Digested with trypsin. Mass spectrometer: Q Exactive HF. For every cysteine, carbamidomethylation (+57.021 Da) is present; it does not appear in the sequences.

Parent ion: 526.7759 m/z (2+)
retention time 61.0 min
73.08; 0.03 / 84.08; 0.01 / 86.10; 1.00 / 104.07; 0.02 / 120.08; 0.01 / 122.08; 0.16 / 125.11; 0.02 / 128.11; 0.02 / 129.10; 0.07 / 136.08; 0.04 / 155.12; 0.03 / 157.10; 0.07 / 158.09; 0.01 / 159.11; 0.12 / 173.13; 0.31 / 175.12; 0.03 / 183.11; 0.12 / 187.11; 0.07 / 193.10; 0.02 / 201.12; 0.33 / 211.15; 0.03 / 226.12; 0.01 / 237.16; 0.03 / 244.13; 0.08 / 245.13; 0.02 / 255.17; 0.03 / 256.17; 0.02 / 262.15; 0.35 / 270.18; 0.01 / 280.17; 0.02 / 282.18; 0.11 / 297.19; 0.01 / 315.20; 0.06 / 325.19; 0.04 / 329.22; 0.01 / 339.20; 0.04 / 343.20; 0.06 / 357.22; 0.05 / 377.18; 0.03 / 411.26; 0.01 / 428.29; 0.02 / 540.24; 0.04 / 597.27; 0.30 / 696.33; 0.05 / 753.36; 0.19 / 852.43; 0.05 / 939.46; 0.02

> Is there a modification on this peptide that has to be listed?
No, nothing to report.

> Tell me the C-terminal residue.
R (arginine).

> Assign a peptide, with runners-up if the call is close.
ISVGVGYDSR
Confidence: 0.99

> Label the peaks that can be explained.
L/I immonium 86.10
VG-CO internal 129.10
Y immonium 136.08
VG internal 157.10
y1-NH3 158.09
SV-CO internal 159.11
a2 173.13
y1 175.12
b2-H2O 183.11
SV internal 187.11
b2 201.12
SVG-H2O internal 226.12
SVG internal 244.13
y2-NH3 245.13
VGV internal 256.17
y2 262.15
b3-H2O 282.18
a4 329.22
b4-H2O 339.20
SVGV internal 343.20
b4 357.22
y3 377.18
y4 540.24
y5 597.27
y6 696.33
y7 753.36
y8 852.43
y9 939.46